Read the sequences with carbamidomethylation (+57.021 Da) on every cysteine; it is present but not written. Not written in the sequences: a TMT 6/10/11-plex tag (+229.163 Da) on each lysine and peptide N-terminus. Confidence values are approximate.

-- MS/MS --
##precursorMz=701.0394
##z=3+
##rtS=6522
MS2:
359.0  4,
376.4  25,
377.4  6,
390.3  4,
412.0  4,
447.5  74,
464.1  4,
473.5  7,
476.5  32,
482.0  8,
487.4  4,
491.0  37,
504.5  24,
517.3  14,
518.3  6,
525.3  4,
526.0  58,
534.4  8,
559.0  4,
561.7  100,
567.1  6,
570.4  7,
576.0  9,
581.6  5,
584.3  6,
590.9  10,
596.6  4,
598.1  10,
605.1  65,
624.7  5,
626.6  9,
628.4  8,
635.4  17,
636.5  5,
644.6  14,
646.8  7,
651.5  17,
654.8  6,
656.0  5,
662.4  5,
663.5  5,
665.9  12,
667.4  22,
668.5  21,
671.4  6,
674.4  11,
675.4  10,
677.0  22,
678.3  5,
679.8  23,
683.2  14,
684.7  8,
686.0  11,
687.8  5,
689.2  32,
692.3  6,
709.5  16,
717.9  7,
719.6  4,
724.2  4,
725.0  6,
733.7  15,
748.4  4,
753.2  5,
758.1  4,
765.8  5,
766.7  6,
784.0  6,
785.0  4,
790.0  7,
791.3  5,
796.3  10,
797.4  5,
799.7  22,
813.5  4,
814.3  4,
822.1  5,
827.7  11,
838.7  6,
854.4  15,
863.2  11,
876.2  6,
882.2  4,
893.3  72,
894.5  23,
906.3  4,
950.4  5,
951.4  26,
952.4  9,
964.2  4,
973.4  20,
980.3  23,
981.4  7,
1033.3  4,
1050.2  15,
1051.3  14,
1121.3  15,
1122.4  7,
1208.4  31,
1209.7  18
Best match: LATCFEVASPEYQK
P(correct): 99%
Chemical formula: C89[13C]8H151N19[15N]2O28S | Calculated mass: 2100.0967 Da | Precursor error: -0.2 ppm | Intensity explained: 52% | Cleavages seen: 8 of 13 | Protein match: Alsin (ALS2, Q96Q42)
Labelled peaks:
m/z 376.4: y1
m/z 504.5: y2
m/z 667.4: y3
m/z 796.3: y4
m/z 893.3: y5
m/z 447.5: y5++
m/z 980.3: y6
m/z 491.0: y6++
m/z 576.0: y8++
m/z 951.4: b6
m/z 1050.2: b7
m/z 1121.3: b8
m/z 561.7: b8++
m/z 1208.4: b9
m/z 605.1: b9++
m/z 799.7: b12++
m/z 863.2: b13++
m/z 854.4: b13-H2O++
m/z 526.0: y7++ or b7++
m/z 377.4: y1 iso1
m/z 797.4: y4 iso1
m/z 894.5: y5 iso1
m/z 952.4: b6 iso1
m/z 981.4: y6 iso1
m/z 1122.4: b8 iso1

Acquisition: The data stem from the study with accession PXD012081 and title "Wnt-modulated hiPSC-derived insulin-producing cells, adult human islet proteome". In terms of species, the sample is from Homo sapiens. The sample: run type: fraction series; material: hiPSC-derived pancreatic endocrine cells and adult pancreatic islets (mixed in TMT pool); extract: basic pH reversed-phase peptide fraction. The protease here was trypsin. Acquisition details: instrument Orbitrap Fusion, fragmentation CID. Fragment tolerance: 0.5 m/z.